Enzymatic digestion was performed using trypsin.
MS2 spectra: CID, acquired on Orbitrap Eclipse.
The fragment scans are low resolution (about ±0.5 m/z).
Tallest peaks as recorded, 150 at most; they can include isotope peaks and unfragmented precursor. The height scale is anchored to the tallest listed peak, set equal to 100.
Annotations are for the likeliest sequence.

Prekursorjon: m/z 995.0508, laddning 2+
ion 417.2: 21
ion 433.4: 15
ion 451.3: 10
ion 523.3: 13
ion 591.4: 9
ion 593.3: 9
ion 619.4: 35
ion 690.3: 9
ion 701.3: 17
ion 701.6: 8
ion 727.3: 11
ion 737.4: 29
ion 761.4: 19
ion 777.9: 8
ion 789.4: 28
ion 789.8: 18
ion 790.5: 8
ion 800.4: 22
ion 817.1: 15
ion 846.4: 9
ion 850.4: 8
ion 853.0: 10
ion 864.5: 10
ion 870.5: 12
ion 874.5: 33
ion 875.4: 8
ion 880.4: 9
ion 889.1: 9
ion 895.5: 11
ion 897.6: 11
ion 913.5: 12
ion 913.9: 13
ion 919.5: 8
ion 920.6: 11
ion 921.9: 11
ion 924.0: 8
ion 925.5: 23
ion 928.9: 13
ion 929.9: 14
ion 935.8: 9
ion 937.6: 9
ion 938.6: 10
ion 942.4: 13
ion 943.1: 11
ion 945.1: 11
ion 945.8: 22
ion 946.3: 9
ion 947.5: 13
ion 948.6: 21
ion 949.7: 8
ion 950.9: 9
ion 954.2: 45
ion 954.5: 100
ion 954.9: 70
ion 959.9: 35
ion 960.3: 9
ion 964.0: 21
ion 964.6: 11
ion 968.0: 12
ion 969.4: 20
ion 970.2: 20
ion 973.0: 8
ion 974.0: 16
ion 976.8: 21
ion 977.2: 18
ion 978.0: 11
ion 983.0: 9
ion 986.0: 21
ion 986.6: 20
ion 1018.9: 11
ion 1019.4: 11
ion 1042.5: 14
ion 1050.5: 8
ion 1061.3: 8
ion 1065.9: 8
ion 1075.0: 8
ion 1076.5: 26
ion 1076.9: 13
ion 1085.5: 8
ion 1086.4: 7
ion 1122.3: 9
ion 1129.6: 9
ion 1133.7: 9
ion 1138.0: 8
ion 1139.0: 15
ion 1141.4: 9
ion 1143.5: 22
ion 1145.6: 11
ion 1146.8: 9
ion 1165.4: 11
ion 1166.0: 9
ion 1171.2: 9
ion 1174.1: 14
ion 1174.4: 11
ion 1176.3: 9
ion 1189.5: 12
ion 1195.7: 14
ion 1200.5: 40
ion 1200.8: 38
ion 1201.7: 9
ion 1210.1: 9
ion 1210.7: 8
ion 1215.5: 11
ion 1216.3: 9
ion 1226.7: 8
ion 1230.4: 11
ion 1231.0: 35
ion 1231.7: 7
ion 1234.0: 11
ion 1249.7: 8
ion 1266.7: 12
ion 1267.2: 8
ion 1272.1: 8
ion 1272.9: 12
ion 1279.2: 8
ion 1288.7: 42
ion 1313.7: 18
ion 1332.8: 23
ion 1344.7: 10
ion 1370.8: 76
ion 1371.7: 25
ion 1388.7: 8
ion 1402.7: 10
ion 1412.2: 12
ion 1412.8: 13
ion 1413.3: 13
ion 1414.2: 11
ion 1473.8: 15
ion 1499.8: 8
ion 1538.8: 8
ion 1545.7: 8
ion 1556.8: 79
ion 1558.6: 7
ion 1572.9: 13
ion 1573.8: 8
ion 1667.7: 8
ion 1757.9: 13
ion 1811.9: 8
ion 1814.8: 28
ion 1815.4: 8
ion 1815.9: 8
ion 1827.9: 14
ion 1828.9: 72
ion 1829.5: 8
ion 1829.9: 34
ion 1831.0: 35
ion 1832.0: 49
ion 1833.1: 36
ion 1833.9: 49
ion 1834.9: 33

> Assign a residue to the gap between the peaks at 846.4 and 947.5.
The step is 101.1; threonine (T) has residue mass 101.0 and matches it.

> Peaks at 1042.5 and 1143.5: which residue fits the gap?
The gap is 101.0, which matches threonine (T), residue mass 101.0.

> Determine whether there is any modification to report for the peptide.
Yes, this peptide carries a TMTpro tag on the N-terminus.

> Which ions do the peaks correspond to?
{"1556.8": "y15", "1370.8": "y13", "1288.7": "b10", "1200.5": "y11", "619.4": "b3", "789.4": "b5", "1076.5": "b8", "1371.7": "y13 iso1", "1143.5": "y10", "800.4": "y7", "417.2": "y3", "986.0": "prec-H2O(2+)", "761.4": "a5", "1313.7": "y12", "701.3": "y6", "433.4": "b1", "1473.8": "b12", "1042.5": "y9", "1572.9": "b13", "947.5": "b7", "913.5": "y8", "1402.7": "b11", "591.4": "a3", "846.4": "b6", "1573.8": "b13 iso1", "919.5": "a7", "1538.8": "y15-H2O", "1499.8": "y14"}

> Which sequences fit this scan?
  (tmtpro)-QGEGLGTELVNAVLER [99%]